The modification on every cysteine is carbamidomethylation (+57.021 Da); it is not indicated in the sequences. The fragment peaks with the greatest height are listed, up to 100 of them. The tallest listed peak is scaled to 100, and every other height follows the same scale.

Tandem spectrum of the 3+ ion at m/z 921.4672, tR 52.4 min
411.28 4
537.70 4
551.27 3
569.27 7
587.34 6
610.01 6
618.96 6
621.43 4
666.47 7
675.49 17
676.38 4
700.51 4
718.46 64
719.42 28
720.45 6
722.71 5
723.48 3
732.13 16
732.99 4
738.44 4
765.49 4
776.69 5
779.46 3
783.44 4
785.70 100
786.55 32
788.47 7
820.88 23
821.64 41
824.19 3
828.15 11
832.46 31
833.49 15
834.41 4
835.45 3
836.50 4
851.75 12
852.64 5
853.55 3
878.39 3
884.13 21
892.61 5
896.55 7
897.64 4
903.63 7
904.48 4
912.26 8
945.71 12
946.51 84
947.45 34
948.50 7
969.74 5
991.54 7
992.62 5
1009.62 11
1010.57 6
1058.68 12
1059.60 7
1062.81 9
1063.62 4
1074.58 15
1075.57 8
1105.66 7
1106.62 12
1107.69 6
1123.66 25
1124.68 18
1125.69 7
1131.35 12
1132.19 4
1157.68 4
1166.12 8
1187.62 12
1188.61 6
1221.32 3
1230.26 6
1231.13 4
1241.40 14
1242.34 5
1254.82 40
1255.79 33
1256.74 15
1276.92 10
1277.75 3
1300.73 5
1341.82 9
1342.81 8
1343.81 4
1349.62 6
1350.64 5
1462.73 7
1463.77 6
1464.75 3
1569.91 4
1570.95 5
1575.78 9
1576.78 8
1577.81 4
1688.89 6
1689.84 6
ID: LPAGYHWYETMIILKPTLSDEER
ID confidence: near certain, 99%
Modified residues: none
Calculated monoisotopic mass: 2761.3785 Da
Intensity explained: 38%
Bonds covered: 12 of 22
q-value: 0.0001
Source protein: Uncharacterized protein (CHLRE_12g520600v5, A8J5Y7)
Protein positions: 69-91
Explained peaks: 946.51 [y8]; 947.45 [y8 isotope]; 832.46 [y7-NH3]; 820.88 [b21+++]; 884.13 [y22+++]; 675.49 [b11++]; 732.13 [b12++]; 1074.58 [y9]; 833.49 [y7-NH3 isotope]; 1241.40 [y20++]; 851.75 [y21+++]; 1131.35 [y18++]; 1187.62 [y10]; 828.15 [y20+++]; 1276.92 [y21++]; 1062.81 [y17++]; 1575.78 [b13]; 1075.57 [y9 isotope]; 1576.78 [b13 isotope]; 1462.73 [b12]; 788.47 [b13++]; 1463.77 [b12 isotope]; 1689.84 [b14 isotope]; 1188.61 [y10 isotope]; 1349.62 [b11]; 1688.89 [b14]; 1230.26 [b21++]; 1350.64 [b11 isotope]; 1300.73 [y11]; 969.74 [y16++]; 621.43 [b6-H2O]

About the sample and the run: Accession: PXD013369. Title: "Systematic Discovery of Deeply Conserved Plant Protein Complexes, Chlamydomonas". The analysed material came from Chlamydomonas reinhardtii. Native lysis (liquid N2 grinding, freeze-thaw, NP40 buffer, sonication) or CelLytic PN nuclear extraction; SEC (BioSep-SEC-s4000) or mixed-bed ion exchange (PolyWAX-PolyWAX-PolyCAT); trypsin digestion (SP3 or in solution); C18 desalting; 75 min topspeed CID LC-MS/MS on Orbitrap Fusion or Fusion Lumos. Sample conditions: run type: fraction series; material: whole cells; fraction: 50. Digest: trypsin. Precursor fragmentation: CID. Low-resolution MS/MS; allow 0.5 m/z on fragment masses.